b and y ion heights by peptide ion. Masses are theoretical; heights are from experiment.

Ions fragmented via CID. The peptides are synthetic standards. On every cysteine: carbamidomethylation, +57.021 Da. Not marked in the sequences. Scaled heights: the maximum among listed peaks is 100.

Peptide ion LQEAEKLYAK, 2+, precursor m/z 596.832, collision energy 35
[
951.515/100 "y8",
822.472/40 "y7",
242.150/28 "b2",
540.290/25 "y9++",
622.392/20 "y5",
751.435/17 "y6",
1046.552/16 "b9",
494.297/14 "y4",
381.213/13 "y3",
476.261/13 "y8++",
975.515/12 "b8",
371.193/11 "b3",
812.451/10 "b7",
218.150/7 "y2",
571.272/7 "b5",
442.230/4 "b4",
699.367/3 "b6",
311.700/2 "y5++",
523.779/2 "b9++",
1079.573/2 "y9",
488.261/1 "b8++"
]

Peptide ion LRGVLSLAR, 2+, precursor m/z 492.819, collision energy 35
[
715.446/100 "y7",
810.520/50 "b8",
175.119/29 "y1",
739.482/29 "b7",
559.356/21 "y5",
436.277/20 "y8++",
446.272/19 "y4",
270.192/18 "b2",
626.398/12 "b6",
539.366/9 "b5",
658.425/9 "y6",
426.282/4 "b4",
246.156/3 "y2",
359.240/3 "y3",
871.547/3 "y8",
327.214/2 "b3",
370.245/2 "b7++",
358.227/1 "y7++",
405.763/1 "b8++"
]

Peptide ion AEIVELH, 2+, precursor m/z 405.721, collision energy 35
[
610.356/100 "y5",
201.087/53 "b2",
497.272/49 "y4",
314.171/27 "b3",
398.203/17 "y3",
269.161/12 "y2",
156.077/10 "y1",
305.682/10 "y5++",
370.203/4 "y6++",
413.239/4 "b4",
542.282/4 "b5",
655.366/2 "b6"
]

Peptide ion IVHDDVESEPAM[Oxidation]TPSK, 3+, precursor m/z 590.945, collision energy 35
[
374.189/100 "y7++",
747.371/85 "y7",
512.733/82 "b9++",
1024.458/27 "b9",
579.281/17 "y5",
808.384/12 "b7",
482.226/8 "y9++",
561.259/7 "b10++",
448.211/5 "b8++",
580.273/4 "b5",
650.318/4 "y6",
895.416/4 "b8",
404.695/3 "b7++",
432.245/3 "y4",
546.747/3 "y10++",
670.295/3 "b12++",
679.341/3 "b6",
216.626/2 "y4++",
331.198/2 "y3",
720.819/2 "b13++",
779.838/2 "y14++",
812.862/2 "b15++",
876.413/1 "y8",
963.445/1 "y9"
]

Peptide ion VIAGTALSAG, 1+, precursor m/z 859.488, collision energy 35
[
784.456/100 "b9",
626.387/54 "b7",
513.303/30 "b6",
713.419/30 "b8",
647.336/23 "y8",
576.299/8 "y7",
442.266/3 "b5",
760.420/3 "y9",
519.277/2 "y6"
]

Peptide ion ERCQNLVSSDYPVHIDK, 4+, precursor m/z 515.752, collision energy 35
[
580.783/100 "y10++",
630.317/63 "y11++",
450.721/35 "b7++",
401.187/29 "b6++",
436.237/16 "y7++",
537.753/9 "b9++",
387.524/8 "y10+++",
494.237/7 "b8++",
420.547/5 "y11+++",
801.367/5 "b6",
595.267/4 "b10++",
688.283/3 "b5",
344.645/2 "b5++",
686.859/2 "y12++",
708.404/2 "y6",
496.256/1 "y13+++",
900.436/1 "b7"
]

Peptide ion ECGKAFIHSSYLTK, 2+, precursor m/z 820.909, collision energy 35
[
835.431/100 "y7",
1166.620/91 "y10",
756.387/82 "y13++",
1095.583/73 "y9",
698.372/64 "y6",
948.515/64 "y8",
676.372/55 "y12++",
747.856/55 "b13++",
806.387/36 "b7",
611.340/27 "y5",
693.302/18 "b6",
943.445/18 "b8",
1393.657/18 "b12",
248.160/9 "y2",
361.245/9 "y3",
524.308/9 "y4",
546.234/9 "b5",
647.861/9 "y11++",
697.332/9 "b12++",
1351.737/9 "y12"
]

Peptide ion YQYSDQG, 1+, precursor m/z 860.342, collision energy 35
[
569.220/100 "y5",
785.310/96 "b6",
657.251/75 "b5",
292.129/34 "b2",
455.193/28 "b3",
542.225/17 "b4",
406.157/5 "y4",
319.125/4 "y3",
697.279/4 "y6"
]